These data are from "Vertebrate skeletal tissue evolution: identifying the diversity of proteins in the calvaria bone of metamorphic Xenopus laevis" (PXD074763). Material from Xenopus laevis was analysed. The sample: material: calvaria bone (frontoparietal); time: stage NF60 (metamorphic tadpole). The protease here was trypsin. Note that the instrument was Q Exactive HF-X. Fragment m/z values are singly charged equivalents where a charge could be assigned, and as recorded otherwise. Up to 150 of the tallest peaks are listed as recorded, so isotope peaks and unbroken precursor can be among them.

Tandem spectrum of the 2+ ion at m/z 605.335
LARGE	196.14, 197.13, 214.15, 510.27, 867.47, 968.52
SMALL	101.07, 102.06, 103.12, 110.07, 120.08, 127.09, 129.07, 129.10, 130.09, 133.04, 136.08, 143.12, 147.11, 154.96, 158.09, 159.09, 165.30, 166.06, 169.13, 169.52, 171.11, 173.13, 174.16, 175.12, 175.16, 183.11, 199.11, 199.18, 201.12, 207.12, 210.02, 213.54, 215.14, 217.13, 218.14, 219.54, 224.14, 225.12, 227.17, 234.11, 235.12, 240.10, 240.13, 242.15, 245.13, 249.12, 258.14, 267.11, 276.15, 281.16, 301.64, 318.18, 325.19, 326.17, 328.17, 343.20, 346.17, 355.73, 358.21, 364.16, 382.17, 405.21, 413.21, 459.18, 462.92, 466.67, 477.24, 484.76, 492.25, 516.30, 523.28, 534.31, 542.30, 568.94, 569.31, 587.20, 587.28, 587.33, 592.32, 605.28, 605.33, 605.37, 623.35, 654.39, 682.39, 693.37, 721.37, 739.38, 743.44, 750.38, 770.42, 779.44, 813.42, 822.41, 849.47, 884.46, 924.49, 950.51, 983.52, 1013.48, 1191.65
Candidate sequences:
- QITPFLPHEK: 99%
Calculated mass: 1208.6554 Da
Intensity explained: 74%
Backbone bonds with an ion: 8 of 9
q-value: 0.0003
From protein: Fetuin-B (hrg.L, A0A1L8G9Z5)
Location: 445-454
Protein's organism: Xenopus laevis
Residues whose order the peaks leave open: Q1-I2
Peaks accounted for:
m/z 101.07: a1
m/z 102.06: immonium E
m/z 110.07: immonium H
m/z 120.08: immonium F
m/z 129.10: y1-H2O
m/z 130.09: y1-NH3
m/z 147.11: y1
m/z 171.11: int(TP-CO)
m/z 197.13: int(IT-H2O)
m/z 199.11: int(TP)
m/z 207.12: int(PH-CO)
m/z 214.15: a2
m/z 215.14: int(IT)
m/z 217.13: int(PF-CO)
m/z 218.14: int(PF-CO) M+1
m/z 224.14: b2-H2O
m/z 225.12: b2-NH3
m/z 235.12: int(PH)
m/z 242.15: b2
m/z 245.13: int(PF)
m/z 258.14: y2-H2O
m/z 267.11: int(HE)
m/z 276.15: y2
m/z 325.19: b3-H2O
m/z 326.17: b3-NH3
m/z 328.17: int(TPF-H2O)
m/z 343.20: b3
m/z 346.17: int(TPF)
m/z 358.21: int(PFL)
m/z 364.16: int(PHE)
m/z 413.21: y3
m/z 477.24: int(LPHE)
m/z 484.76: y8++
m/z 492.25: y4-H2O
m/z 510.27: y4
m/z 523.28: b9-H2O++
m/z 569.31: b5-H2O
m/z 592.32: int(PFLPH)
m/z 623.35: y5
m/z 682.39: b6-H2O
m/z 721.37: int(PFLPHE)
m/z 770.42: y6
m/z 779.44: b7-H2O
m/z 849.47: y7-H2O
m/z 867.47: y7
m/z 950.51: y8-H2O
m/z 968.52: y8